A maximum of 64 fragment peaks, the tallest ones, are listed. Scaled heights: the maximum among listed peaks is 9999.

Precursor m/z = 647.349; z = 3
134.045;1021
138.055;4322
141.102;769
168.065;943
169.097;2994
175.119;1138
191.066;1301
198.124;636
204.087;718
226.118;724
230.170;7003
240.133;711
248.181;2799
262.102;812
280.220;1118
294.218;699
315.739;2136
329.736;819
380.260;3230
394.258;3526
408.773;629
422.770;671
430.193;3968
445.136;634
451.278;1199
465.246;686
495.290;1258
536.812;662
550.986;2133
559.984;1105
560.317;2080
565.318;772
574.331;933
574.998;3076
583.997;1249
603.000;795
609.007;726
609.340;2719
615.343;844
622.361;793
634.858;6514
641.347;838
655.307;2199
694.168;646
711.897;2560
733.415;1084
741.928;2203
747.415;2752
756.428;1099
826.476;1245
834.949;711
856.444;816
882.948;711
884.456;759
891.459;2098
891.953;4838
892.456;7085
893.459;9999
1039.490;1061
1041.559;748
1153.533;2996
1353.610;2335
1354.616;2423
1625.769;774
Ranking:
1) [+229.1629]-K[+229.1629]AEGGGGGGRPGAPAAGD: confident, 99%
Calculated mass: 1939.0277 Da
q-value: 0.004
Protein: Heterogeneous nuclear ribonucleoprotein U (HNRNPU, Q00839)
Residues: 215-232
Measured neutral mass: 1939.025 Da
Cleavage: one end was not made by the enzyme
Residues whose order the peaks leave open: P11-A13, P14-A15
Fragment ions: 134.045 (y1); 191.066 (y2); 262.102 (y3); 430.193 (y5); 655.307 (y8); 1039.490 (y13); 1153.533 (y15); 1353.610 (y17); 294.218 (b1^2+); 329.736 (b2^2+); 394.258 (b3^2+); 422.770 (b4^2+); 451.278 (b5^2+); 536.812 (b8^2+); 565.318 (b9^2+); 634.858 (b10-NH3^2+); 711.897 (b12-NH3^2+); 747.415 (b13-NH3^2+); 641.347 (prec-H2O^3+); 226.118 (PGA internal); 240.133 (APA internal); 465.246 (PGAPAA internal); 230.170 (cleaved tag); 1354.616 (y17 iso1)

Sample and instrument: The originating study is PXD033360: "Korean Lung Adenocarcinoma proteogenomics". The biological source of the sample is Homo sapiens. Conditions of this sample: material: lung tissue; clinical group: never-smoker lung adenocarcinoma without EGFR or ALK alteration; extract: tryptic peptides, high-pH reversed-phase fraction, global proteome; fraction: 10. Peptides were produced with trypsin as the protease. Instrument: Q Exactive; fragmentation: HCD.